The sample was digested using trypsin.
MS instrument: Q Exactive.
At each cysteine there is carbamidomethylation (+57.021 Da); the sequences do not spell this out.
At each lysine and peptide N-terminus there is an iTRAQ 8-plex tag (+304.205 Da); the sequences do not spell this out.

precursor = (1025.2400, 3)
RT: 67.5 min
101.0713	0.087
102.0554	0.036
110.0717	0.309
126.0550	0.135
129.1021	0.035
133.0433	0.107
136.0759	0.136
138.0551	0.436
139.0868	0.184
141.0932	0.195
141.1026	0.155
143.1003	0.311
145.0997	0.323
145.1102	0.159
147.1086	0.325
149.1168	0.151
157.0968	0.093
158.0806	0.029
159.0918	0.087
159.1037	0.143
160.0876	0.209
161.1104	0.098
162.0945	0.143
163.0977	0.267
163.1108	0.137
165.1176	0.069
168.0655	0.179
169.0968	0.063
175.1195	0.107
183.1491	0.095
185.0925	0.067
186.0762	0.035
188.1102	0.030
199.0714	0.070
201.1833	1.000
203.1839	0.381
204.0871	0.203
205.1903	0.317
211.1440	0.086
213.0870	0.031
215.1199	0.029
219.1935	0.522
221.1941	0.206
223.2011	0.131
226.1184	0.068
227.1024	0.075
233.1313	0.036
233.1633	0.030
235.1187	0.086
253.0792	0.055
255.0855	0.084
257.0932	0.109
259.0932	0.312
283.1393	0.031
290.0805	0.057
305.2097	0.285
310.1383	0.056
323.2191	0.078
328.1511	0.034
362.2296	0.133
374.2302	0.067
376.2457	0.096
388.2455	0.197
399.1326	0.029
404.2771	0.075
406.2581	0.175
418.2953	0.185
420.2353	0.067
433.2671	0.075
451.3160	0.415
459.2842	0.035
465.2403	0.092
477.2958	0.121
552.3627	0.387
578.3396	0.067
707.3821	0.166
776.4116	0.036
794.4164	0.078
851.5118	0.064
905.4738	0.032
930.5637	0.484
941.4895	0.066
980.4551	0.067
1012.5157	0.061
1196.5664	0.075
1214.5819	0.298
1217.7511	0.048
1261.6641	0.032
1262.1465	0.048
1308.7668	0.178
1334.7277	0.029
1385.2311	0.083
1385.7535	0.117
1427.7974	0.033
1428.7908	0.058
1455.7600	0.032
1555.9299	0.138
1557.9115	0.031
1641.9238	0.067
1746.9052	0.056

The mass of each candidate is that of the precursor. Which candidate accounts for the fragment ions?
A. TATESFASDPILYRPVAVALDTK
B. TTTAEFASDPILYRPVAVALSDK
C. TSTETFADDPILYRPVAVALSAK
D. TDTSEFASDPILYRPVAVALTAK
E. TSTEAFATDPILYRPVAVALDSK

Result: A, TATESFASDPILYRPVAVALDTK. Matched b and y ions: 15 for A, 3 for B, 3 for C, 3 for D and 6 for E.

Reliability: very high
Peak annotations: 451.3160: y(1) | 552.3627: y(2) | 851.5118: y(5) | 1217.7511: y(9) | 930.5637: y(14)^2+ | 1334.7277: y(22)^2+ | 406.2581: b(1) | 477.2958: b(2) | 578.3396: b(3) | 707.3821: b(4) | 794.4164: b(5) | 941.4895: b(6) | 1012.5157: b(7) | 1214.5819: b(9) | 1261.6641: b(21)^2+ | 459.2842: b(2)-H2O | 776.4116: b(5)-H2O | 1196.5664: b(9)-H2O | 102.0554: imm(E) | 136.0759: imm(Y) | 305.2097: cleaved tag